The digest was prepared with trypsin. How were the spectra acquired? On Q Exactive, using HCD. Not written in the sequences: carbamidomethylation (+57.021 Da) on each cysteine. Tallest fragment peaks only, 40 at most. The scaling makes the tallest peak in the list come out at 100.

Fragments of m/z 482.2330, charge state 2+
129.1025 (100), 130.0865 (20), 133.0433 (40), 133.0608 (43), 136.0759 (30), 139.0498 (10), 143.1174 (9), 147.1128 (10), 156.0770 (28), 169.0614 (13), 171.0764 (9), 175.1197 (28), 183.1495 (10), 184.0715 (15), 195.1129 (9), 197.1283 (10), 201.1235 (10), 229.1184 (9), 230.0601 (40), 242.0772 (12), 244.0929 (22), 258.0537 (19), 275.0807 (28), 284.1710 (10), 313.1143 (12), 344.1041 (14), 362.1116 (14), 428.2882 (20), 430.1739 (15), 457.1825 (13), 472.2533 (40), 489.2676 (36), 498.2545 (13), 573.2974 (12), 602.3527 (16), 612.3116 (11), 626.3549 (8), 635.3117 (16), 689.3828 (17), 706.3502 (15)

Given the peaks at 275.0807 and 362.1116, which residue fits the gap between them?
The step is 87.0309; serine (S) has residue mass 87.0320 and matches it.

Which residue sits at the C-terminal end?
The residue is glycine (G).

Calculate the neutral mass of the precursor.
962.451 Da, from (m/z − 1.00728) × 2.

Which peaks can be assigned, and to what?
y2 = 133.0608, y5 = 489.2676, y6 = 602.3527, y7 = 689.3828, b2 = 275.0807, b3 = 362.1116, y3-18 = 244.0929, b2-17 = 258.0537, b3-18 = 344.1041, b4-18 = 457.1825, a1 = 133.0433, internal SIKV = 428.2882

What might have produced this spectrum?
  CNSIKVEGG	99%

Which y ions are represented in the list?
y2, y5, y6 and y7.

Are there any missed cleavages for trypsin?
Yes; the enzyme missed 1, after K5.